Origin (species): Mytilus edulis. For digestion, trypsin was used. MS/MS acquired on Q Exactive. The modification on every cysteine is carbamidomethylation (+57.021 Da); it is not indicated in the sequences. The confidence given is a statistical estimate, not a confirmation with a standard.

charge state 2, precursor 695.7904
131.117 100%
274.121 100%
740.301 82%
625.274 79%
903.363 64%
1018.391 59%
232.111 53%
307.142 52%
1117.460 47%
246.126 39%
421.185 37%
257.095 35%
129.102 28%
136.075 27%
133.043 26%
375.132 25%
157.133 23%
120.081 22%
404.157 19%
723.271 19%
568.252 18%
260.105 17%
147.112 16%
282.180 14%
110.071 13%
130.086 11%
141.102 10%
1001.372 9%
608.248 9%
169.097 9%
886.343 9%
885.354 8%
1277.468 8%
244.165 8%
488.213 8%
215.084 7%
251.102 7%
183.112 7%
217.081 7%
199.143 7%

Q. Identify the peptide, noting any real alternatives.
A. LCVDYN[Deamidated]GFNCK, 99%

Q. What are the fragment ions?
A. 274.121 -> b2; 740.301 -> y6; 625.274 -> y5; 903.363 -> y7; 1018.391 -> y8; 232.111 -> CV-CO internal; 307.142 -> y2; 1117.460 -> y9; 246.126 -> a2; 421.185 -> y3; 129.102 -> y1-H2O; 136.075 -> imm(Y); 133.043 -> imm(C(cam)); 375.132 -> CVD internal; 120.081 -> imm(F); 404.157 -> y3-NH3; 723.271 -> y6-NH3; 568.252 -> y4; 260.105 -> CV internal; 147.112 -> y1; 130.086 -> y1-NH3; 1001.372 -> y8-NH3; 608.248 -> y5-NH3; 886.343 -> y7-NH3; 488.213 -> b4